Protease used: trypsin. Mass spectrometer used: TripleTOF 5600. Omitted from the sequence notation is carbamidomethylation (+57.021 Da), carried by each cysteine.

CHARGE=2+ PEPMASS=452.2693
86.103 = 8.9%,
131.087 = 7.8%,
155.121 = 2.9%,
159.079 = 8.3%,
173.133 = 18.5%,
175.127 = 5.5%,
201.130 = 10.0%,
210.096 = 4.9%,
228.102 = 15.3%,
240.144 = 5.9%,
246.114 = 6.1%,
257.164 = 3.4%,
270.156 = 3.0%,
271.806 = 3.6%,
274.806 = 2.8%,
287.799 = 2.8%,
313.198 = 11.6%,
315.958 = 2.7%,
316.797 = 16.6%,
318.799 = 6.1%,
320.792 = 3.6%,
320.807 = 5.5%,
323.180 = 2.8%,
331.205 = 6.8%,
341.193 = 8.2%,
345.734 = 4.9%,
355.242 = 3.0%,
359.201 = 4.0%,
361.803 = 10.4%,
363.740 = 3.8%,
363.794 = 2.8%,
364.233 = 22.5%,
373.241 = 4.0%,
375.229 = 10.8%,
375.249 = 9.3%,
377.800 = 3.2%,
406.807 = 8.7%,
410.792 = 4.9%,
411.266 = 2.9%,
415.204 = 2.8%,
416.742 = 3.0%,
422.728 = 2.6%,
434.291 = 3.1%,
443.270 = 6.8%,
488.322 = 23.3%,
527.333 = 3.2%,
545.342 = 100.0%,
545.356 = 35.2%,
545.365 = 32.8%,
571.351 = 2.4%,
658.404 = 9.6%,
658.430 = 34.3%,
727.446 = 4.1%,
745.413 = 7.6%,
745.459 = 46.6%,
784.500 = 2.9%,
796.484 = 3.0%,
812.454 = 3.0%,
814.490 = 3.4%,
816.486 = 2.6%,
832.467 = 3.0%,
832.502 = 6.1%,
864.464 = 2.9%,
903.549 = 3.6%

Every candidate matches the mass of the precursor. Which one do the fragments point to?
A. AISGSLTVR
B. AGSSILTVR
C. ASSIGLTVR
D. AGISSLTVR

Which one? C, ASSIGLTVR. b and y ions matched to peaks: 4 for A, 4 for B, 11 for C and 4 for D.

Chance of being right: 99%
Assigned peaks:
| m/z | ion |
|---|---|
| 131.087 | a2 |
| 159.079 | b2 |
| 175.127 | y1 |
| 228.102 | b3-H2O |
| 246.114 | b3 |
| 257.164 | y2-NH3 |
| 331.205 | a4 |
| 341.193 | b4-H2O |
| 359.201 | b4 |
| 364.233 | y7-H2O^2 |
| 373.241 | y7^2 |
| 375.229 | y3 |
| 416.742 | y8^2 |
| 443.270 | precursor-H2O^2 |
| 488.322 | y4 |
| 527.333 | y5-H2O |
| 545.342 | y5 |
| 658.430 | y6 |
| 727.446 | y7-H2O |
| 745.459 | y7 |
| 814.490 | y8-H2O |
| 832.502 | y8 |